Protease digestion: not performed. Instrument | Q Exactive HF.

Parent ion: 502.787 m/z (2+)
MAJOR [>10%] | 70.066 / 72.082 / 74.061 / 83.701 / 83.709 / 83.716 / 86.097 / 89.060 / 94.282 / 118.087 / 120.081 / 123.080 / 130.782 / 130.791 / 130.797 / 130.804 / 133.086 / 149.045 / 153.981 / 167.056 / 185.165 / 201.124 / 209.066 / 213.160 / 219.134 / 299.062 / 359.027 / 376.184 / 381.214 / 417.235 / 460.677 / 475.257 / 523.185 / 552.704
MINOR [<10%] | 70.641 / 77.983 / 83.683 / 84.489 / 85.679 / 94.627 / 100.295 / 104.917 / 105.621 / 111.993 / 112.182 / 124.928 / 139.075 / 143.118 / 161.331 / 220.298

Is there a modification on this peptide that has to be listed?
The answer is no.

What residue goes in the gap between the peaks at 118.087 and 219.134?
Measured gap 101.047 versus residue mass 101.048: a match to threonine (T).

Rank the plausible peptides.
VIFDLPTTV (0.99)

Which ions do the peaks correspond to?
a2 = 185.165, immonium L/I = 86.097, immonium V = 72.082, b2 = 213.160, y1 = 118.087, y2 = 219.134, immonium T = 74.061, y4 = 417.235, int IFD = 376.184, immonium P = 70.066, y2-H2O = 201.124, b4 = 475.257, immonium F = 120.081

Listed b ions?
b2 and b4.

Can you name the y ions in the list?
y1, y2 and y4.

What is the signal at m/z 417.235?
The ion y4 gives the peak at m/z 417.235; it corresponds to the last 4 residues (PTTV), charge 1+.